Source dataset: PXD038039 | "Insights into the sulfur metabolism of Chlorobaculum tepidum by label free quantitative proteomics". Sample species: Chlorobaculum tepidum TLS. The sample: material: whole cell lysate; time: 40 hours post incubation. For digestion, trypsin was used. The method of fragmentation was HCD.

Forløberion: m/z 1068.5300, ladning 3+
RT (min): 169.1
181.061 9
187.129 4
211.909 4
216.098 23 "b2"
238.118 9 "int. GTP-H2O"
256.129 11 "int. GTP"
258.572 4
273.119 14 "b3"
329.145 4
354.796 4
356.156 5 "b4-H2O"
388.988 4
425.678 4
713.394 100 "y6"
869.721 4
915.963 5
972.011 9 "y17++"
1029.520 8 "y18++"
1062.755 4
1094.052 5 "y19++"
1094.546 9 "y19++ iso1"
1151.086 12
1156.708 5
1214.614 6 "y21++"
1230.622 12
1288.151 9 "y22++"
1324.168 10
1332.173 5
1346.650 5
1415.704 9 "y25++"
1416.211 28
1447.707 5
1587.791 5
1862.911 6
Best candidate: SQGTPSAFQLEDIGAVRPTSFWDPNVIDR (prob. 90%)
Mods: none
Monoisotopic mass: 3202.5683 Da
Precursor mass error: -0.1 ppm
Intensity explained: 60%
Bonds covered: 9 of 28
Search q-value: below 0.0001
Protein: Cysteine synthase/cystathionine beta-synthase family protein (CT1921, Q8KB68)
Residues whose order the peaks leave open: S1-Q2, P5-A7, Q9-L10, I13-D23, P24-R29